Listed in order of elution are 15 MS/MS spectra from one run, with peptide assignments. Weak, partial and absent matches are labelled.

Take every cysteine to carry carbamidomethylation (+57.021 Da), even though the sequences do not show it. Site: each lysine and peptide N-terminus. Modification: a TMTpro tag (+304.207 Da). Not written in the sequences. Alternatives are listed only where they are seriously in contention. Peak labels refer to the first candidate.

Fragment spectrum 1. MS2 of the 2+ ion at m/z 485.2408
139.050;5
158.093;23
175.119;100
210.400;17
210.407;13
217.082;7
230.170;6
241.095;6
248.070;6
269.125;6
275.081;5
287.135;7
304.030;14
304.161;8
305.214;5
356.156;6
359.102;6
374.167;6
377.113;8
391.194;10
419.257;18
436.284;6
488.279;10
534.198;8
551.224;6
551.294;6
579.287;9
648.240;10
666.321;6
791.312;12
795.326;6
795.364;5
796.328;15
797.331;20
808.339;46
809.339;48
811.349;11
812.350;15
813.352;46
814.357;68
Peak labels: none made
Top hit: no reliable match

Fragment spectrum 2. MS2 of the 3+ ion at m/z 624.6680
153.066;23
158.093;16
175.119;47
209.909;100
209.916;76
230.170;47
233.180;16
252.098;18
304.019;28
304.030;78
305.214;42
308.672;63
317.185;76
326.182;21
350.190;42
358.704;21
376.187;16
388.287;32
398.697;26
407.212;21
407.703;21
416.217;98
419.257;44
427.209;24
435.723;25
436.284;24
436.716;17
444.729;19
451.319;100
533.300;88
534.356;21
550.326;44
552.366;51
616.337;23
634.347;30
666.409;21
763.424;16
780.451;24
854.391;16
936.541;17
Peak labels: none made
Top hit: unassigned

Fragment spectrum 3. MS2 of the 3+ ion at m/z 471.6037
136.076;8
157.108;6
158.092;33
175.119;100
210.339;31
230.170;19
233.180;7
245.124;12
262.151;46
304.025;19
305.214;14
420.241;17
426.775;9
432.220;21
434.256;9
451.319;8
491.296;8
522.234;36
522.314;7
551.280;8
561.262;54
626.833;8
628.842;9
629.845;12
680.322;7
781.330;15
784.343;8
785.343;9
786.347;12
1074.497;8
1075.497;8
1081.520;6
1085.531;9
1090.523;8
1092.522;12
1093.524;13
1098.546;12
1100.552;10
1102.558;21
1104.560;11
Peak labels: none made
Top hit: unidentified

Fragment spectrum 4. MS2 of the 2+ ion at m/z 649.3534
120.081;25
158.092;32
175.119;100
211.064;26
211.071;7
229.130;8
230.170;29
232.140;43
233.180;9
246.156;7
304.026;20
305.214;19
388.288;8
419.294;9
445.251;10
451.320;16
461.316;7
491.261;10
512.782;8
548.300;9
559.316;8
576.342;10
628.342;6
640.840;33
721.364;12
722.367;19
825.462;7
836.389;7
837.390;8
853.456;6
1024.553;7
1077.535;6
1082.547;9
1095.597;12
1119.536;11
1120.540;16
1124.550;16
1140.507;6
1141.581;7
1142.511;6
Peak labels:
ion	m/z
y1	175.119
y2	246.156
y4	445.251
y6	721.364
y7	836.389
b1	461.316
b2	576.342
y1-NH3	158.092
y2-NH3	229.130
b2-NH3	559.316
Imm-F	120.081
cleaved tag	305.214
y6 isotope	722.367
y7 isotope	837.390
Top hit: RDFEQAAR picked at isotope +1
Assignment confidence: moderate, 80%

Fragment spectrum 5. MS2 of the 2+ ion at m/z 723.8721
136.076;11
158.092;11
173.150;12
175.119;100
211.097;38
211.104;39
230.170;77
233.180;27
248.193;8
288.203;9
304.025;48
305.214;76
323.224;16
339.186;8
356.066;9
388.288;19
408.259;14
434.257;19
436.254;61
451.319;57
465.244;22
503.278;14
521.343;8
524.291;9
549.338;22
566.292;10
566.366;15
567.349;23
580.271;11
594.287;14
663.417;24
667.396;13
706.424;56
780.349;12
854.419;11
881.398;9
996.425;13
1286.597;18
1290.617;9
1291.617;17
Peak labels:
ion	m/z
y1	451.319
y3	667.396
b1	465.244
b2	594.287
b4	780.349
b5	881.398
b6	996.425
a2	566.292
cleaved tag	305.214
Top hit: CEGETDK
Assignment confidence: moderate, 75%

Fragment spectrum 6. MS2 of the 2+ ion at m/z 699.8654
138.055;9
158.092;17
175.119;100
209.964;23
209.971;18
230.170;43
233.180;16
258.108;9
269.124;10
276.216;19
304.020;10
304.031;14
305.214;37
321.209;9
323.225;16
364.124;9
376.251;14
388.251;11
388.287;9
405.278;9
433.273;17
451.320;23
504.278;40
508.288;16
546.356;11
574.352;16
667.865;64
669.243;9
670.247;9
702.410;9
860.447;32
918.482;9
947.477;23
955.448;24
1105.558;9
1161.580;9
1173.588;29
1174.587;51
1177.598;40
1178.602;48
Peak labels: none made
Top hit: no peptide assigned

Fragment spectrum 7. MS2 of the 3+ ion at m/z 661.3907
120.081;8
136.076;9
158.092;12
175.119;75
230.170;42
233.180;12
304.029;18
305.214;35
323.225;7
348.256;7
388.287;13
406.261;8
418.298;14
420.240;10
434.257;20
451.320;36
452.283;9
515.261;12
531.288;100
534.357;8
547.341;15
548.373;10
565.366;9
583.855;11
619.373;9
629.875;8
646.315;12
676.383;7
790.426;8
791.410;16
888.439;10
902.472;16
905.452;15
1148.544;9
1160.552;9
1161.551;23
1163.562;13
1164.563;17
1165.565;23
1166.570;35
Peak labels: none made
Top hit: no peptide assigned
Seems to contain ions of: ELEDGGLER, charge 2, m/z 661.35; its peaks: y1 175.119, y5 531.288, b2 547.341, y6 646.315, b3 676.383, b4 791.410, y8 888.439, b6 905.452

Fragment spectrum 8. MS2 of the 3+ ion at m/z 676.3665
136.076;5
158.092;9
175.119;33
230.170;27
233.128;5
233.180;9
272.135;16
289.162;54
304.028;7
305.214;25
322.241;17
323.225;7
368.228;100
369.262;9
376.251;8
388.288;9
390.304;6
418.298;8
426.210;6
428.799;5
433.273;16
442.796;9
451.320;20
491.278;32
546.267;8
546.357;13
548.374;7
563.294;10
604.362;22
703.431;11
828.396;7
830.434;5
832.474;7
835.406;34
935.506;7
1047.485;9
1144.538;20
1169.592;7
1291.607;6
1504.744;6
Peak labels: none made
Top hit: not identified

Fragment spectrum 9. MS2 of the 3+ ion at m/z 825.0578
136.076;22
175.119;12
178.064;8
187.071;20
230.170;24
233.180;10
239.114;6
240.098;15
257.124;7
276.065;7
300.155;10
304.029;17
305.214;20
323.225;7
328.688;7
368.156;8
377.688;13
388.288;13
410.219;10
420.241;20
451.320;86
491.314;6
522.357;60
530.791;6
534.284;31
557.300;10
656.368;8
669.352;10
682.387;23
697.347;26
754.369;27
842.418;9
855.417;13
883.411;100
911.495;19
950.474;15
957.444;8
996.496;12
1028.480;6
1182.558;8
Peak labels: none made
Top hit: no peptide assigned

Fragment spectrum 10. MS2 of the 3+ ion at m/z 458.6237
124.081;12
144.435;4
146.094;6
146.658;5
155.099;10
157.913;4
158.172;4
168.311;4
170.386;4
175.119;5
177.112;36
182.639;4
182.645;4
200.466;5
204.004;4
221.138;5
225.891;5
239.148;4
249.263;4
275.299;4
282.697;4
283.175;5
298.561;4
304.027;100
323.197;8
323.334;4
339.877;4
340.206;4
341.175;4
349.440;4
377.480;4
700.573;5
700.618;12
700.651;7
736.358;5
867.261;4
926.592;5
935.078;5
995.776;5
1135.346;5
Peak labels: none made
Top hit: unidentified

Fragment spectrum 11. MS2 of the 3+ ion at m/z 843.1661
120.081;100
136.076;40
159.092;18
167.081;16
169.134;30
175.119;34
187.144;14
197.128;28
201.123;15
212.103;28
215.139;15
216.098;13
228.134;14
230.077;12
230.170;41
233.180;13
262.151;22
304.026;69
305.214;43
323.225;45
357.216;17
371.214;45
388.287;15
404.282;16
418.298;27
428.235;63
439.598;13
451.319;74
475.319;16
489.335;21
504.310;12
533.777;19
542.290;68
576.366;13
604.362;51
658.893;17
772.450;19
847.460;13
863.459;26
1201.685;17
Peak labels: none made
Top hit: unknown

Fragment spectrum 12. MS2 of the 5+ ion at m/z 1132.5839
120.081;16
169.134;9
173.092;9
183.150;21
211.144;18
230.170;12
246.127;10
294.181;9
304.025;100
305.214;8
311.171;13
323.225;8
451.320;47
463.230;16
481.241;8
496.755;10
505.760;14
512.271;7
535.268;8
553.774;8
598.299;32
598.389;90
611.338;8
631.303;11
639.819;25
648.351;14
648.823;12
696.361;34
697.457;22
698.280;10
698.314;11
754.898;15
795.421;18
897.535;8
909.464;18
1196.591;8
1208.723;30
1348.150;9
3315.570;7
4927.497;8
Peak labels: none made
Top hit: unidentified

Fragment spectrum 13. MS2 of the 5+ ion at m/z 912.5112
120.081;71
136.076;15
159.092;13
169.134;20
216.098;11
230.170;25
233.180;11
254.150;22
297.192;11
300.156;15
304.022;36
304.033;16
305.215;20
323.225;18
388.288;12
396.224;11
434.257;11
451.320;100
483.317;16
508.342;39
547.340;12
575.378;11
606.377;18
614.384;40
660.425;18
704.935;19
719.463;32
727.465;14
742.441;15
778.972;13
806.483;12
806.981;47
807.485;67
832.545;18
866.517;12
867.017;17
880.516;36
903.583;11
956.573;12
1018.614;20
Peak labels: none made
Top hit: none found

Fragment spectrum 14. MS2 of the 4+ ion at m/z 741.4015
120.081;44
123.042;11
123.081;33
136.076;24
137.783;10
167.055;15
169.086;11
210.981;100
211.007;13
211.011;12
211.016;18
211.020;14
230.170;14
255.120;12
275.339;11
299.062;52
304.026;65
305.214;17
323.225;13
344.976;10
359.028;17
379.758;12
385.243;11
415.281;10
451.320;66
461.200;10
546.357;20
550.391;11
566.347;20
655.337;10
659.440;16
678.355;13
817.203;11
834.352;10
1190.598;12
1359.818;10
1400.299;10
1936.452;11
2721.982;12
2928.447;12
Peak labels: none made
Top hit: no peptide assigned

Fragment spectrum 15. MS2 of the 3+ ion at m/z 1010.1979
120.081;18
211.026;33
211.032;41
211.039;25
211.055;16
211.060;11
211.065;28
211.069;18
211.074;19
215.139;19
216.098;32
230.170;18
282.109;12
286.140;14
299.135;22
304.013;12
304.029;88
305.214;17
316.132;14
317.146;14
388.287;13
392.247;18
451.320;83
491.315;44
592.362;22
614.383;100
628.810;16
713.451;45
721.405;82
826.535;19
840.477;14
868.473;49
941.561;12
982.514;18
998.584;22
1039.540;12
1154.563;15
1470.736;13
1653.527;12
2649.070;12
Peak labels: none made
Top hit: no reliable match

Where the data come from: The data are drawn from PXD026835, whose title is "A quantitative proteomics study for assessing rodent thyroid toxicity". Material from Rattus norvegicus was analysed. Tissue lysed in RIPA buffer with inhibitors; SP3 digestion with trypsin; TMTpro 16-plex labelling; two fractions; nano-LC (UltiMate 3000, NanoMate ESI) on Q Exactive HF, top-15 data-dependent acquisition. Digestion: trypsin. Instrument: Q Exactive HF (fragmentation by HCD).